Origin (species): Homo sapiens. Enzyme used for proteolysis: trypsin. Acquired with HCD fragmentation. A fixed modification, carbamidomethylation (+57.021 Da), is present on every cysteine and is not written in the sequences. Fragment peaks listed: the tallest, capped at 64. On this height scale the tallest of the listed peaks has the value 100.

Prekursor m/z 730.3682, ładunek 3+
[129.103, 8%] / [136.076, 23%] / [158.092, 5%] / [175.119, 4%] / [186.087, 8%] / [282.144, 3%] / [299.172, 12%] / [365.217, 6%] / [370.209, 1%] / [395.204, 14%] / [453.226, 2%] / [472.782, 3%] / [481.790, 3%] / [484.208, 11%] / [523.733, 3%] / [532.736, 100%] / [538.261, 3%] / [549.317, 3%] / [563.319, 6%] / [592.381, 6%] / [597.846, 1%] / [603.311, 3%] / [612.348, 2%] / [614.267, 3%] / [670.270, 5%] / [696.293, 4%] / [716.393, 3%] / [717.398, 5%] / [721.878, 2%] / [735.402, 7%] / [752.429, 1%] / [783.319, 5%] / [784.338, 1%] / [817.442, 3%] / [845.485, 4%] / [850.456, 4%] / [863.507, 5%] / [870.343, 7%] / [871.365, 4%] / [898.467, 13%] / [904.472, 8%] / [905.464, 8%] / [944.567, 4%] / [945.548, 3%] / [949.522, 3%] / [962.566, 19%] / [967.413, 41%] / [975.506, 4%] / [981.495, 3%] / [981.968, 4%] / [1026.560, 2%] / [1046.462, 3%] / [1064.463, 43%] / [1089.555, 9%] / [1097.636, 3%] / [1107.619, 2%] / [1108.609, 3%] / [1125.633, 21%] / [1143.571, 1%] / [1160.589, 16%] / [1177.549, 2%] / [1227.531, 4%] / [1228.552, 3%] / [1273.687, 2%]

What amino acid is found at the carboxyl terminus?
Arginine (R).

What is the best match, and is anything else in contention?
KVPPGLPSSVYPPSSGEDYGR (99%)

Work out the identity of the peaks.
ion	m/z
immonium Y	136.076
y1-NH3	158.092
y1	175.119
int(PPS)	282.144
int(PPGL)	365.217
y3	395.204
b10-H2O^2	472.782
b10^2	481.790
y9^2	484.208
y10-H2O^2	523.733
y10^2	532.736
b11^2	563.319
b6	592.381
y11^2	614.267
y6	696.293
y7	783.319
b9-H2O	845.485
b9	863.507
b10-H2O	944.567
b10-NH3	945.548
b10	962.566
y9	967.413
y10-H2O	1046.462
y10	1064.463
a11	1097.636
b11-H2O	1107.619
b11-NH3	1108.609
b11	1125.633
y11	1227.531

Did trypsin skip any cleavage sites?
Count: 1. Location: after K1.

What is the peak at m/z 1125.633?
The ion b11 gives the peak at m/z 1125.633; it corresponds to the first 11 residues (KVPPGLPSSVY), charge 1+.

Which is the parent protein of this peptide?
Transcription factor E2-alpha (TCF3, P15923), residues 175 to 195.

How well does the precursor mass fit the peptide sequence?
We calculate m/z 730.3673, so the error is +1.2 ppm.